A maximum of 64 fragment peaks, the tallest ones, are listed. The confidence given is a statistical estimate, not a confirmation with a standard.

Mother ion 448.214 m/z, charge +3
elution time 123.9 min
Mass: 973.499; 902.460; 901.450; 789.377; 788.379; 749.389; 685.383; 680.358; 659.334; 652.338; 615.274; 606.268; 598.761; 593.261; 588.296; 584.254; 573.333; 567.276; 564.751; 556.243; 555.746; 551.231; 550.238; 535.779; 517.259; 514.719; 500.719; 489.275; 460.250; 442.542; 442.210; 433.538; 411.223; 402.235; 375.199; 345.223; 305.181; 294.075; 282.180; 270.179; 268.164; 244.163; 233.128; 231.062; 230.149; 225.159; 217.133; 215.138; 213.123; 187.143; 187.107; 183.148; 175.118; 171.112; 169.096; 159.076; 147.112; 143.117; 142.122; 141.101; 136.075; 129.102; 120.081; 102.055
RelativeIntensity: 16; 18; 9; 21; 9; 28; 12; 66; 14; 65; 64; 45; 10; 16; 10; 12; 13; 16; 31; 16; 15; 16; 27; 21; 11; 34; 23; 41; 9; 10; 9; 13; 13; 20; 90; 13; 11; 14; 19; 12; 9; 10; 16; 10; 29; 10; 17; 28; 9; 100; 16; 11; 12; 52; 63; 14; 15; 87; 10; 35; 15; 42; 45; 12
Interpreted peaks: -
Potential peptides: not identified
Neutral mass: 1341.620 Da

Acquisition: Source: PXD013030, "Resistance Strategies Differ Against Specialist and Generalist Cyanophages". Conditions of this sample: organism: Synechococcus; treatment: cyanophage infection. Protease for the digest: trypsin. Spectra from Q Exactive, fragmentation method HCD.